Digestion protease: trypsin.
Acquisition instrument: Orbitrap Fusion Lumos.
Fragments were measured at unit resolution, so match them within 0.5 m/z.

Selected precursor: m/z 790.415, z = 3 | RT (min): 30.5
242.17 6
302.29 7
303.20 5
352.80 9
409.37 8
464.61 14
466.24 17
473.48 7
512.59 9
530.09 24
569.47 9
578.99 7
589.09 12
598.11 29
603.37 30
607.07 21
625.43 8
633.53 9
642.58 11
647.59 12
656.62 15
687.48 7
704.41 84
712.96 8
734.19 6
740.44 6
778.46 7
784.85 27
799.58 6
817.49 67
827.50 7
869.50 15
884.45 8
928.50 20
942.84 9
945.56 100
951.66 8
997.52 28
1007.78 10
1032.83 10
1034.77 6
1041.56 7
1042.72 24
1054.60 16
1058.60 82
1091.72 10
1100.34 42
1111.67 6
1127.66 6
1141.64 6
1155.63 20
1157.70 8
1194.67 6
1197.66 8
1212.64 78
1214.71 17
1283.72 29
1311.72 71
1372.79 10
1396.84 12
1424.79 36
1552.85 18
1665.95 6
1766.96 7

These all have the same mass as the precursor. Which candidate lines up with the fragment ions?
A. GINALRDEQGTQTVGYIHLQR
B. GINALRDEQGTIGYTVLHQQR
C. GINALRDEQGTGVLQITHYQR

C, peptide GINALRDEQGTGVLQITHYQR. Matches (b and y ions) = 14 for A, 12 for B and 35 for C.

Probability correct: 0.99
Fragment ions: 302.29 [y4++] | 352.80 [y5++] | 409.37 [y6++] | 466.24 [y3+] | 473.48 [y7++] | 530.09 [y8++] | 569.47 [b11-H2O++] | 598.11 [b12-H2O++] | 603.37 [y4+] | 607.07 [b12++] | 625.43 [b6+] | 647.59 [b13-H2O++] | 656.62 [b13++] | 704.41 [y5+] | 712.96 [b14++] | 740.44 [b7+] | 784.85 [p-H2O+++] | 799.58 [y6-H2O+] | 817.49 [y6+] | 869.50 [b8+] | 928.50 [y7-NH3+] | 945.56 [y7+] | 997.52 [b9+] | 1007.78 [y17++] | 1041.56 [y8-NH3+] | 1054.60 [b10+] | 1058.60 [y8+] | 1100.34 [y19++] | 1127.66 [a11+] | 1155.63 [b11+] | 1157.70 [y9+] | 1194.67 [b12-H2O+] | 1197.66 [y10-NH3+] | 1212.64 [b12+] | 1214.71 [y10+] | 1283.72 [a13+] | 1311.72 [b13+] | 1372.79 [y12+] | 1396.84 [a14+] | 1424.79 [b14+] | 1552.85 [b15+] | 1665.95 [b16+] | 1766.96 [b17+]